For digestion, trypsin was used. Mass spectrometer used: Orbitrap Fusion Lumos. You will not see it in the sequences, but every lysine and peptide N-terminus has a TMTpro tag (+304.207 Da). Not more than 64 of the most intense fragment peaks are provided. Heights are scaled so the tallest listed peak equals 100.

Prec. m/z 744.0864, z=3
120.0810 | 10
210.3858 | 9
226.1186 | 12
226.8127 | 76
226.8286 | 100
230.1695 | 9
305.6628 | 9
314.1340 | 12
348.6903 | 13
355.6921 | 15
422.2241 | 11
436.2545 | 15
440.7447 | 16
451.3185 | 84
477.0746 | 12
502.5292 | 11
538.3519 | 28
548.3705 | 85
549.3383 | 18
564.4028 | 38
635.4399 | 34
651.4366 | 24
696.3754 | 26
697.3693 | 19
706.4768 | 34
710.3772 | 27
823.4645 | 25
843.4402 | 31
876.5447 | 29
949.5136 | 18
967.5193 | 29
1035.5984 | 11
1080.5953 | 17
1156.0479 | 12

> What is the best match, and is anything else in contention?
MLM[+15.9949]FPVSDLPQLSK [firm]

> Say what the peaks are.
y(1) = 451.3185, y(2) = 538.3519, y(3) = 651.4366, y(5) = 876.5447, b(1) = 436.2545, b(2) = 549.3383, b(3) = 696.3754, b(4) = 843.4402, Imm-F = 120.0810

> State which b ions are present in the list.
b1, b2, b3 and b4.

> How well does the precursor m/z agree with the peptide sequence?
A theoretical m/z of 744.0872 puts the error at -1.1 ppm.